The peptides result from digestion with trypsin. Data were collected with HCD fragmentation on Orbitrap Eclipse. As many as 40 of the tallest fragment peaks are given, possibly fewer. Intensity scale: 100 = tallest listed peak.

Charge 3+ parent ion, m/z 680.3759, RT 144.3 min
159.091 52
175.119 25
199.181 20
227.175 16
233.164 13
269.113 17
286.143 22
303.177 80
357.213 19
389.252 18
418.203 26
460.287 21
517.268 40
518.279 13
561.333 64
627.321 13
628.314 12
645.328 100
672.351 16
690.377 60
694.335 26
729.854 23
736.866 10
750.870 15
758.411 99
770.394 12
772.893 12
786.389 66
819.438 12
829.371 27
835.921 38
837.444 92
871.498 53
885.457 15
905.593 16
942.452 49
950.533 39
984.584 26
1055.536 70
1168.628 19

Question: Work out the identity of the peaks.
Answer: 159.091 imm. W, 175.119 y_1, 199.181 LL-CO internal, 227.175 LL internal, 286.143 b_3, 303.177 y_2, 418.203 y_3, 517.268 y_4, 627.321 y_5-H2O, 628.314 y_5-NH3, 645.328 y_5, 758.411 y_6, 819.438 y_13-NH3²⁺, 829.371 b_7, 871.498 y_7, 942.452 b_8, 984.584 y_8, 1055.536 b_9, 1168.628 b_10

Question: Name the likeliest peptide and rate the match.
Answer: {"LGDVWEELLLLLQVDQR": "99%"}
Likely also present: VKEDEDDKTVLDLAVVLFETATLR [z=4] - 357.213 b_3, 389.252 y_3, 460.287 y_4, 561.333 y_5, 690.377 y_6, 837.444 y_7, 950.533 y_8